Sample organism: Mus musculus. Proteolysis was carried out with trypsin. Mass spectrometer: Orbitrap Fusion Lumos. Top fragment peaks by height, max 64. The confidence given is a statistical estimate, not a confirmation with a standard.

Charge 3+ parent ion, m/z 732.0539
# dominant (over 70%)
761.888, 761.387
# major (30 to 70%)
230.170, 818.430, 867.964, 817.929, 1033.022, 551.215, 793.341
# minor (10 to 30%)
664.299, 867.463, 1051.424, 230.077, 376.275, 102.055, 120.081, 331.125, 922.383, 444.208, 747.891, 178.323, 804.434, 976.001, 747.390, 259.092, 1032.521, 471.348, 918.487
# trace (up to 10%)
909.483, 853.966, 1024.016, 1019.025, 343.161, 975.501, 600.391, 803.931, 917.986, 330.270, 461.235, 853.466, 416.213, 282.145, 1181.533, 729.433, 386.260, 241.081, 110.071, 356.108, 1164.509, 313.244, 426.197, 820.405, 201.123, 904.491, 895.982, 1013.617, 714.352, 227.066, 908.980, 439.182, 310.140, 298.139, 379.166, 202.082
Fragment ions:
  461.235 y4
  379.166 b1 +[+229.1629]-C[+45.9877]
  551.215 b3 +GD
  664.299 b4 +L
  793.341 b5 +E
  922.383 b6 +E
  1051.424 b7 +E
  1164.509 b8 +L
  761.387 b9++ +K[+229.1629]
  817.929 b10++ +I
  867.463 b11++ +V
  917.986 b12++ +T
  343.161 y3-NH3
  444.208 y4-NH3
  1013.617 y7-NH3
  908.980 b12-H2O++
  600.391 internal ELK[+229.1629]
  729.433 internal EELK[+229.1629]
  102.055 Imm-E
  230.170 intact tag
  761.888 b9++ iso1
  818.430 b10++ iso1
  867.964 b11++ iso1
  918.487 b12++ iso1
Top hit: [+229.1629]-C[+45.9877]GDLEEELK[+229.1629]IVTNNL, almost certain
PTMs: a TMT 6/10/11-plex tag on the N-terminus, methylthio (MMTS) blocking on C1 and a TMT 6/10/11-plex tag on K9
Chemical formula: C88[13C]8H162N20[15N]2O31S2
Monoisotopic mass: 2193.1427 Da
Backbone bonds with an ion: 11 of 14
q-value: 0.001
Source protein: Tropomyosin beta chain (Tpm2, P58774)
Precursor neutral mass: 2193.140 Da
Specificity: one end was not made by the enzyme
Residues whose order the peaks leave open: G2-D3, N13-L15